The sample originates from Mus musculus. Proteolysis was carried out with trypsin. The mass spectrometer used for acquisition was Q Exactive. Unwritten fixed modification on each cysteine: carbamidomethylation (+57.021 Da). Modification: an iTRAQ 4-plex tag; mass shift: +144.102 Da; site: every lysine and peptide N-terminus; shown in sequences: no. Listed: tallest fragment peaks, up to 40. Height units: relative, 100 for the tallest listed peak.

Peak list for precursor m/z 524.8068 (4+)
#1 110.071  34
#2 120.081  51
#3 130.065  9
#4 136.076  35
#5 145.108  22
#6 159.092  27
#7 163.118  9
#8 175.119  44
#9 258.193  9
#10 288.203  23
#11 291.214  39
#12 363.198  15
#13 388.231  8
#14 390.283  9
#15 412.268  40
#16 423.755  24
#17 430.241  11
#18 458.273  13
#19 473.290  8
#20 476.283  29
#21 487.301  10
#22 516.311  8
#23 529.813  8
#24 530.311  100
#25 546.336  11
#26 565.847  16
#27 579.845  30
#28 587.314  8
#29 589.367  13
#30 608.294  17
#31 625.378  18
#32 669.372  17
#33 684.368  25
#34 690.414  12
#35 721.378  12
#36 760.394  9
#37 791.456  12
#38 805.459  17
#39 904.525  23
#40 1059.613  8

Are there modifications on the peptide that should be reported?
No, none.

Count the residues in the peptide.
16 residues.

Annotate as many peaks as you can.
* 120.081 = immonium F
* 145.108 = intact tag
* 175.119 = y1
* 363.198 = y3
* 423.755 = b5(2+)
* 458.273 = y4-18
* 473.290 = b6(2+)
* 476.283 = y4
* 530.311 = b7(2+)
* 579.845 = b8(2+)
* 589.367 = y5
* 690.414 = y6
* 791.456 = y7
* 1059.613 = b7

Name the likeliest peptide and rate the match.
RKGTDVNVFTTILTSR
Confidence: 99%
Runners-up: -